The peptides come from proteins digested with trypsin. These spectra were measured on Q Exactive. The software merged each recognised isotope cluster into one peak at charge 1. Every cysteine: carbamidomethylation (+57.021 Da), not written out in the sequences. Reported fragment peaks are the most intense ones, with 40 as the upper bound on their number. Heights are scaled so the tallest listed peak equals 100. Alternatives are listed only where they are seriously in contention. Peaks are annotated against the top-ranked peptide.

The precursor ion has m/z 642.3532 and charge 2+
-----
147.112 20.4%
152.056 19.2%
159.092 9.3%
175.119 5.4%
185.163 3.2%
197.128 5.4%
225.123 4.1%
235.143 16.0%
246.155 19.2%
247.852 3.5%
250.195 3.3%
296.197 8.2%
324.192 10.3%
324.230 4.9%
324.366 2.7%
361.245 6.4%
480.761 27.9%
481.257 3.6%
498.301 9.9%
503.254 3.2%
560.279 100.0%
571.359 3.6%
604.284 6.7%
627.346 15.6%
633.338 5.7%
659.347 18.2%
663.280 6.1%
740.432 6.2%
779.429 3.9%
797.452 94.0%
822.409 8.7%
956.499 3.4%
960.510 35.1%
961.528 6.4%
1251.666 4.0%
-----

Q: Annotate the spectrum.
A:
147.112 → y1 +K
361.245 → y3 +TL
498.301 → y4 +H
627.346 → y5 +E
740.432 → y6 +L
797.452 → y7 +G
960.510 → y8 +Y
480.761 → y8++
225.123 → b2 +[Gln->pyro-Glu]-QL
324.192 → b3 +V
197.128 → a2
296.197 → a3

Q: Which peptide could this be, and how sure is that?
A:
* [Gln->pyro-Glu]-QLVYGLEHTLK 0.99

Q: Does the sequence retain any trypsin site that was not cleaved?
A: None were missed.

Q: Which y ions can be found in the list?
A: y1, y3, y4, y5, y6, y7 and y8.

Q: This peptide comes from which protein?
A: RRM domain-containing protein (cfim-2, C1P629), residues 432 to 442.